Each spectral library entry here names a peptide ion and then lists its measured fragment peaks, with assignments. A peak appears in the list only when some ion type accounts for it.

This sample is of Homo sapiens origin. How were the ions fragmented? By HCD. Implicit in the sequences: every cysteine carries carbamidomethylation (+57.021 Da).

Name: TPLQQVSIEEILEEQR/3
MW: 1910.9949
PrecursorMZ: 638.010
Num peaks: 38
173.129 4 int. SI-CO
175.119 15 y1
199.181 3 int. IL-CO
201.123 3 int. SI
215.139 8 int. IE-CO
225.123 2 int. IE-H2O
227.176 3 int. IL
241.082 11 int. EE-H2O
243.134 13 int. IE
259.093 26 int. EE
303.178 32 y2
330.168 2 int. SIE
339.204 3 int. PLQ
372.174 3 int. IEE
414.211 8 y3-H2O
415.195 2 y3-NH3
432.220 30 y3
459.210 2 int. SIEE
467.258 3 int. PLQQ
543.255 8 y4-H2O
544.243 4 y4-NH3
561.263 100 y4
566.333 4 int. PLQQV
568.310 9 b5
657.327 4 y5-NH3
667.382 19 b6
674.347 82 y5
736.397 15 b7-H2O
754.410 11 b7
787.435 17 y6
849.488 10 b8-H2O
867.485 15 b8
916.468 8 y7
996.541 9 b9
1045.521 3 y8
1107.576 9 b10-H2O
1125.578 29 b10
1238.668 4 b11
Est. probability: 85%
Runners-up: TLPQQVSIEEILEEQR, 5%

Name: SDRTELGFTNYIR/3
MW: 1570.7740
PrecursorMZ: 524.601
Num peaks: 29
102.055 11 imm E
112.087 6 imm R-NH3
120.081 100 imm F
136.076 44 imm Y
158.093 6 y1-NH3
175.071 4 a2
175.119 46 y1
216.098 10 int. TN
221.128 5 int. FT-CO
249.124 6 int. FT
271.176 5 y2-NH3
288.203 17 y2
379.159 5 int. TNY
398.210 5 y6-H2O++
426.723 5 y7-H2O++
451.269 19 y3
548.280 6 y4-NH3
561.264 10 b10++
565.310 36 y4
589.256 36 b5
649.327 6 y5-NH3
666.359 48 y5
702.345 10 b6
759.365 41 b7
813.430 7 y6
852.429 6 y7-H2O
870.445 12 y7
878.442 9 a8
906.433 11 b8
Est. probability: 99%

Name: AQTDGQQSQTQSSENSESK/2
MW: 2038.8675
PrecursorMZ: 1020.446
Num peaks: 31
147.113 6 y1
183.077 12 b2-NH3
200.103 60 b2
216.135 7 y2-H2O
234.145 45 y2
301.151 11 b3
363.188 7 y3
402.161 6 int. QTDG
450.220 29 y4
564.264 33 y5
583.248 23 b6-H2O
584.230 9 b6-NH3
601.257 26 b6
693.305 9 y6
729.317 30 b7
780.337 45 y7
867.369 78 y8
912.379 7 y17-NH3++
920.895 7 y17++
944.409 10 b9
978.401 21 y9-NH3
995.432 28 y9
1011.435 34 prec-H2O++
1096.475 58 y10
1224.535 31 y11
1311.566 100 y12
1421.609 7 y13-H2O
1422.599 21 y13-NH3
1439.627 28 y13
1624.702 12 y15
1840.780 9 y17
Est. probability: 99%